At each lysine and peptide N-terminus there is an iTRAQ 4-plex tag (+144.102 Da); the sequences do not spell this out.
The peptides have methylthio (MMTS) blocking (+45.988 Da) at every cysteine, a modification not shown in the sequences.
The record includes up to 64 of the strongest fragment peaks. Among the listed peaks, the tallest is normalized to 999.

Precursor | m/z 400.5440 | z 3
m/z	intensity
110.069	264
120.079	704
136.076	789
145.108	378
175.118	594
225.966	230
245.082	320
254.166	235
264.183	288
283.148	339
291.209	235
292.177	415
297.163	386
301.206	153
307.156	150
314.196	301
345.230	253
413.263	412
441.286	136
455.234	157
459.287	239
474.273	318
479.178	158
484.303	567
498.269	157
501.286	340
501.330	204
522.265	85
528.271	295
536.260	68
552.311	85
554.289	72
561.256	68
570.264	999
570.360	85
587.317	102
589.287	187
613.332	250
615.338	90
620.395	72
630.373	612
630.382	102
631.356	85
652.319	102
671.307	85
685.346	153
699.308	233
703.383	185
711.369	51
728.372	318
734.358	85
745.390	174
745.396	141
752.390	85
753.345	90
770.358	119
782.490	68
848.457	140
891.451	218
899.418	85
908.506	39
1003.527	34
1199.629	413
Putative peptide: FYDEAVRR (secure)
Mods: only the fixed ones
Molecular formula: C51[13C]3H82N15[15N]O15
Precursor error: -9.6 ppm
Cleavages seen: 6 of 7
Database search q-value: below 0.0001
Source protein: Cytochrome-c3 hydrogenase (DN052_04135, A0A2W1K5N5)
Protein positions: 129-136
Species: Acidithiobacillus ferrooxidans
Stretches of unproven order: V6-R7
Peak assignments: 120.079 [imm(F)]; 136.076 [imm(Y)]; 145.108 [whole tag]; 175.118 [y1]; 264.183 [a1]; 292.177 [b1]; 314.196 [y2-NH3]; 413.263 [y3-NH3]; 455.234 [b2]; 479.178 [internal YDEA]; 484.303 [y4-NH3]; 501.330 [y4]; 570.264 [b3]; 613.332 [y5-NH3]; 630.373 [y5]; 699.308 [b4]; 728.372 [y6-NH3]; 745.396 [y6]; 770.358 [b5]; 1199.629 [prec]

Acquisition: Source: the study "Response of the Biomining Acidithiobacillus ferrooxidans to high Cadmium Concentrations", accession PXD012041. Sample origin: Acidithiobacillus ferrooxidans ATCC 53993. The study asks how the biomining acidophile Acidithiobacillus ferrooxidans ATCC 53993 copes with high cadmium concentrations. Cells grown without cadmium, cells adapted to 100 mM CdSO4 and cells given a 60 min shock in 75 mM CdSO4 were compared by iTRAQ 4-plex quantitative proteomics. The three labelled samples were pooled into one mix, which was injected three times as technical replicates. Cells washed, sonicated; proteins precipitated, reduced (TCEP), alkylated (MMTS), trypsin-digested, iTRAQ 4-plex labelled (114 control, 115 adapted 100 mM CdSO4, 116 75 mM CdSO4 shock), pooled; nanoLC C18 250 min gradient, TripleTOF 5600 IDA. Proteins were cut into peptides with trypsin. Measurements were performed with TripleTOF 5600 as the instrument.